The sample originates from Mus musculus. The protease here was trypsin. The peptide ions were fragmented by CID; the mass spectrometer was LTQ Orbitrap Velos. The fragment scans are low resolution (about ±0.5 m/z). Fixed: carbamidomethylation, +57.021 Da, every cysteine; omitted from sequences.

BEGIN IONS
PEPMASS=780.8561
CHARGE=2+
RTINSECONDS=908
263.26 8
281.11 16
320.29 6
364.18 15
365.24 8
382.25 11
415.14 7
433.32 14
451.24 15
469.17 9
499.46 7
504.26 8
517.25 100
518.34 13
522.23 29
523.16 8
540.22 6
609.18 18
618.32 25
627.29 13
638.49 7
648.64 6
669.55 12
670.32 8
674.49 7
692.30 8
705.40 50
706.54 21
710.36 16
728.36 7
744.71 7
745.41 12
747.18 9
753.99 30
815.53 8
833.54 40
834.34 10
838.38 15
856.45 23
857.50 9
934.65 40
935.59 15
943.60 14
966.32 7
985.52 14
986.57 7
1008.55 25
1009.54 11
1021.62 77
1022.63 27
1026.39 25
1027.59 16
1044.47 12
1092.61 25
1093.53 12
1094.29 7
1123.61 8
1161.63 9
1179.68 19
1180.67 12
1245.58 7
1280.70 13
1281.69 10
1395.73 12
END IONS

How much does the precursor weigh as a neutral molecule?
1559.698 Da, calculated as (m/z − 1.00728) × 2.

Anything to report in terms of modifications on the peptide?
Yes. What should be reported: formylation on the N-terminus.

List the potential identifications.
* (fo)-HDTSASTQSTPASSR (confidence 0.85)

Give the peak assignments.
- 517.25: y5
- 618.32: y6
- 705.40: y7
- 833.54: y8
- 934.65: y9
- 1021.62: y10
- 1092.61: y11
- 1179.68: y12
- 1280.70: y13
- 1395.73: y14
- 281.11: b2
- 382.25: b3
- 469.17: b4
- 540.22: b5
- 627.29: b6
- 728.36: b7
- 856.45: b8
- 943.60: b9
- 1044.47: b10
- 499.46: y5-H2O
- 815.53: y8-H2O
- 1161.63: y12-H2O
- 263.26: b2-H2O
- 364.18: b3-H2O
- 451.24: b4-H2O
- 522.23: b5-H2O
- 710.36: b7-H2O
- 838.38: b8-H2O
- 1123.61: b11-H2O
- 518.34: y5 isotope
- 523.16: b5-H2O isotope
- 706.54: y7 isotope
- 834.34: y8 isotope
- 857.50: b8 isotope
- 935.59: y9 isotope
- 1022.63: y10 isotope
- 1093.53: y11 isotope
- 1180.67: y12 isotope
- 1281.69: y13 isotope